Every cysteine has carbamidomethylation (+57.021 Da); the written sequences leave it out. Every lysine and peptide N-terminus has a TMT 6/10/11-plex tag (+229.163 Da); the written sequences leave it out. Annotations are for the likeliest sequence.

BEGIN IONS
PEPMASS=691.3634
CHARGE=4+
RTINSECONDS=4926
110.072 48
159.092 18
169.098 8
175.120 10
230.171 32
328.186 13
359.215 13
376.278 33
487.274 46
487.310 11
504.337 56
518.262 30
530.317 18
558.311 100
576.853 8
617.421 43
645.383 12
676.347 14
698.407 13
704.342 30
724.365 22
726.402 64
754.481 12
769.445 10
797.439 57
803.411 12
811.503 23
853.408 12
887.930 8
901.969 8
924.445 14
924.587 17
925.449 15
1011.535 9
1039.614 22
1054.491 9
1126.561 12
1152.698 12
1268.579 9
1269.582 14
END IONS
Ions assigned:
y1 +K: 376.278
y2 +Q: 504.337
y3 +L: 617.421
y4 +H: 754.481
y5 +G: 811.503
y6 +L: 924.587
y7 +D: 1039.614
y8 +L: 1152.698
y8++: 576.853
y9++ +H: 645.383
b1 +E: 359.215
b2 +Q: 487.274
b3 +A: 558.311
b5 +PA: 726.402
b6 +A: 797.439
b8 +VD: 1011.535
b9 +D: 1126.561
y2-NH3: 487.310
y14-NH3++: 925.449
b14-H2O++: 853.408
a3: 530.317
a5: 698.407
a6: 769.445
int(AP): 169.098
H immonium: 110.072
intact tag: 230.171
Top hit: EQAPAAVDDAM(ox)EHLDLGHLQK
Est. probability: 0.99
Alternative assignments: none
Formula: C113[13C]8H194N30[15N]2O39S
Mass error: +4.9 ppm
Share of listed intensity explained: 77%
Backbone bonds with an ion: 16 of 20
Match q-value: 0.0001
Taxon: Desulfitobacterium hafniense
Neutral mass: 2761.424 Da
Residues whose order the peaks leave open: P4-A5, V7-D8, A10-E12

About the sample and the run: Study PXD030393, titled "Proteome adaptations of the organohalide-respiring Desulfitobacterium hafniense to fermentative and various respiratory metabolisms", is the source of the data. The sample was prepared from Desulfitobacterium hafniense DCB-2. Sample details: strain: DCB-2; material: cells; extract: OFF-Gel peptide fraction; fraction: 01. The peptides result from digestion with trypsin. Instrument: Orbitrap Fusion Lumos; fragmentation: HCD.